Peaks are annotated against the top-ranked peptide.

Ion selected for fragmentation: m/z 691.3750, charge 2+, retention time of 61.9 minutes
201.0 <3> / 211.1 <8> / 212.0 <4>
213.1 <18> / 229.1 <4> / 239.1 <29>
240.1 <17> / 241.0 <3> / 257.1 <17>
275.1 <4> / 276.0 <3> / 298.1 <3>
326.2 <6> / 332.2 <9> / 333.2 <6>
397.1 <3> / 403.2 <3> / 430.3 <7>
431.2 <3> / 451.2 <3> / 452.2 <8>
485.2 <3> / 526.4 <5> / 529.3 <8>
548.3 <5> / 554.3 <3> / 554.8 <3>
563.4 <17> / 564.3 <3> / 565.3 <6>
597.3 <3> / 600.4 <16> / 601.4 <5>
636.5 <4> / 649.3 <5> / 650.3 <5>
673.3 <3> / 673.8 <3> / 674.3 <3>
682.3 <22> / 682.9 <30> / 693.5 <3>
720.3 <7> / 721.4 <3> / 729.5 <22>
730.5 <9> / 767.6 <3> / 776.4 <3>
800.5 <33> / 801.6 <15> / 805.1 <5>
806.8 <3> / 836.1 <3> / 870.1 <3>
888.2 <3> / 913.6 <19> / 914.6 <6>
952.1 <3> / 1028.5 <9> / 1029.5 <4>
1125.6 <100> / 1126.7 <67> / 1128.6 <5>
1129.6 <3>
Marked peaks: y4 430.3, y5 +V 529.3, y6 +A 600.4, y7 +E 729.5, y8 +A 800.5, y9 +L 913.6, y10 +D 1028.5, y11 +P 1125.6, y11²⁺ 563.4, b2 +QQ 257.1, b2-H2O 239.1, b4-H2O 451.2, b4-NH3 452.2, b5-NH3 565.3, a2 229.1, a3 326.2, a5 554.3, prec-H2O²⁺ 682.3, y6 13C 601.4, y7 13C 730.5, y8 13C 801.6, y9 13C 914.6, y10 13C 1029.5, y11 13C 1126.7
Suggested sequence: QQPDLAEAVAAIR - 99%
Elemental formula: C59H100N18O20 | Matched intensity: 68% | Backbone bonds with an ion: 8 of 12

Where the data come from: Sample organism: Arabidopsis thaliana. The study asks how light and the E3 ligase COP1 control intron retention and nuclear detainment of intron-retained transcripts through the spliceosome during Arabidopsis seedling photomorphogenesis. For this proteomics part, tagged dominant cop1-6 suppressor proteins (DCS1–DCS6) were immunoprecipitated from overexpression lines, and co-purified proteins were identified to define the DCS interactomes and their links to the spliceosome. Experimental condition: genotype: DCS5 overexpression (YFP tag); treatment: immunoprecipitation bait DCS5 (YFP tag). The proteins underwent trypsin digestion. Peptides were fragmented with HCD and the spectra were recorded on Orbitrap Fusion. Fragment tolerance: 0.5 m/z.